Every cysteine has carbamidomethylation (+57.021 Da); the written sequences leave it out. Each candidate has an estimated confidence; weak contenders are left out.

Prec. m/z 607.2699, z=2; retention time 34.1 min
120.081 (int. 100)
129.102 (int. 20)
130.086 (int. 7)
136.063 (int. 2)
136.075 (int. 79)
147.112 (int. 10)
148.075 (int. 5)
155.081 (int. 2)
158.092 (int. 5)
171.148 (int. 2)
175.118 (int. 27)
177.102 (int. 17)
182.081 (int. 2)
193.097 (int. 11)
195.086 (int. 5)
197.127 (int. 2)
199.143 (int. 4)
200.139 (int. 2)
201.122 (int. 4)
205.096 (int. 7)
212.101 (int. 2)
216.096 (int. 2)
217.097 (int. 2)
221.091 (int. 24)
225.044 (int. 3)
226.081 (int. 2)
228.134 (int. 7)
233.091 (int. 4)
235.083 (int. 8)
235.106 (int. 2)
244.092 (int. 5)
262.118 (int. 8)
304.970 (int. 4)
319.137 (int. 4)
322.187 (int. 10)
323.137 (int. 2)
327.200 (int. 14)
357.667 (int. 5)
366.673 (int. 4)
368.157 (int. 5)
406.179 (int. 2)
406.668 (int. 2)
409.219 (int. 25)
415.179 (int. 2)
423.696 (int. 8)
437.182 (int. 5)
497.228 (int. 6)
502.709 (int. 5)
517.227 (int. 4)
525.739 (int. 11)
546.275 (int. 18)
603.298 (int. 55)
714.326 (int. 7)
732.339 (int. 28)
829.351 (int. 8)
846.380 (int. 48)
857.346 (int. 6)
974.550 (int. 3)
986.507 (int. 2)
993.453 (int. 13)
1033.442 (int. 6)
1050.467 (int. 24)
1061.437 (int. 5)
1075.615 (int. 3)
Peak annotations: 120.081 = F immonium, 136.075 = Y immonium, 158.092 = y1-NH3, 175.118 = y1, 177.102 = internal-GF-CO, 193.097 = a2, 195.086 = internal-GH, 205.096 = internal-GF, 216.096 = internal-NE-CO, 217.097 = internal-SF-H2O, 221.091 = b2, 226.081 = internal-NE-H2O, 235.106 = internal-SF, 244.092 = internal-NE, 262.118 = internal-FN, 319.137 = internal-GFN, 322.187 = y2, 357.667 = y6-H2O++, 366.673 = y6++, 368.157 = b3, 409.219 = y3, 415.179 = y7-NH3++, 423.696 = y7++, 497.228 = y8++, 517.227 = y9-NH3++, 525.739 = y9++, 546.275 = y4, 603.298 = y5, 714.326 = y6-H2O, 732.339 = y6, 829.351 = y7-NH3, 846.380 = y7, 993.453 = y8, 1033.442 = y9-NH3, 1050.467 = y9
Sequence: YGFNEGHSFR [secure]
Elemental formula: C55H72N16O16; Calculated mass: 1212.5312 Da; Mass error: -4.9 ppm; Explained intensity: 81%; Taxon: Mus musculus; Precursor neutral mass: 1212.525 Da; Order taken from the database: none

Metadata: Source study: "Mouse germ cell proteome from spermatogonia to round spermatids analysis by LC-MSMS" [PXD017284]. Sample from Mus musculus. Sample conditions: material: male germ cells; fraction: fraction 2. Cleaved with trypsin. Instrument and fragmentation method: Q Exactive HF, HCD.